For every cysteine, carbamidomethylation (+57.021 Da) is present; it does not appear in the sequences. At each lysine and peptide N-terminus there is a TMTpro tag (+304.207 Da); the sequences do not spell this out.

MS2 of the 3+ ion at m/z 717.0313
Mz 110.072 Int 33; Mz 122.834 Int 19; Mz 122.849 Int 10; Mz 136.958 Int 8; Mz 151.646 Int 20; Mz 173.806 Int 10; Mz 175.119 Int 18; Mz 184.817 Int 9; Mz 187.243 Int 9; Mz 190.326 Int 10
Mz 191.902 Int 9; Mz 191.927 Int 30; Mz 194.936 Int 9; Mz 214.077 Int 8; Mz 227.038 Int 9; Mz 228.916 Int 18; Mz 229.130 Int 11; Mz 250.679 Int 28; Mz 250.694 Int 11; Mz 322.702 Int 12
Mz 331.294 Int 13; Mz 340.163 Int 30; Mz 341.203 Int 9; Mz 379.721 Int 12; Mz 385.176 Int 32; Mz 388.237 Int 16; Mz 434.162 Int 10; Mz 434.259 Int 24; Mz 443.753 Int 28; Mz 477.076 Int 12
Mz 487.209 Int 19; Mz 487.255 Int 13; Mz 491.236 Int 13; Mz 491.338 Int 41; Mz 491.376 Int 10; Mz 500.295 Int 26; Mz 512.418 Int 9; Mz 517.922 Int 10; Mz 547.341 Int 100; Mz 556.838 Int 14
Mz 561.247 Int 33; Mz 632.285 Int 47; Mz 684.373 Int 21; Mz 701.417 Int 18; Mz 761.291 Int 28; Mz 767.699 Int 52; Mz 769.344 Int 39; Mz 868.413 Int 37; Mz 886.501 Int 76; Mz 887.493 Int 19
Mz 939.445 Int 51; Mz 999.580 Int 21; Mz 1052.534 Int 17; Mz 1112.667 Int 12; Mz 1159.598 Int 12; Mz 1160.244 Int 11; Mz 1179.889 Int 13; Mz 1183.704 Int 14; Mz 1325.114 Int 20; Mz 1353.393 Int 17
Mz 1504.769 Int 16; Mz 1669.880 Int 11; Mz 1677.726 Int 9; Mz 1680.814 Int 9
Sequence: ELPGGQLLAVHAGS[Phospho]MER
Estimated confidence: secure
Formula: C83[13C]7H151N24[15N]2O30PS
Theoretical neutral mass: 2148.0723 Da
Precursor error: -0.1 ppm
Explained intensity: 49%
Bond coverage: 9 of 16
Source protein: CDK2-associated and cullin domain-containing protein 1 (Cacul1, Q8R0X2)
Position in protein: 59-75
Protein's organism: Mus musculus
Interpreted peaks: 175.119 is y1; 434.162 is y7^2; 434.259 is b1; 547.341 is b2; 701.417 is b4; 886.501 is b6; 999.580 is b7; 1112.667 is b8; 1183.704 is b9; 561.247 is y5-H3PO4; 632.285 is y6-H3PO4; 769.344 is y7-H3PO4; 385.176 is y7-H3PO4^2; 868.413 is y8-H3PO4; 939.445 is y9-H3PO4; 1052.534 is y10-H3PO4; 1504.769 is y15-H3PO4; 684.373 is parent-H3PO4^3; 340.163 is internal PGGQ; 110.072 is Imm-H

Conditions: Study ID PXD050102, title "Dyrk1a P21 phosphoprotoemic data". The sample was sourced from Mus musculus. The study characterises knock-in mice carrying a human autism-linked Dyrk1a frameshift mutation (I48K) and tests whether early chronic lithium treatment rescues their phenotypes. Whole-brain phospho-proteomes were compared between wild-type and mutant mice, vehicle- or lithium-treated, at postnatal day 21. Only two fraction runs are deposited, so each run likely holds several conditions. Experimental condition: material: whole brain; time: postnatal day 21; extract: phosphopeptide immunoaffinity enrichment. The protease used was trypsin. Instrument used: Orbitrap Fusion. Fragmentation used: HCD.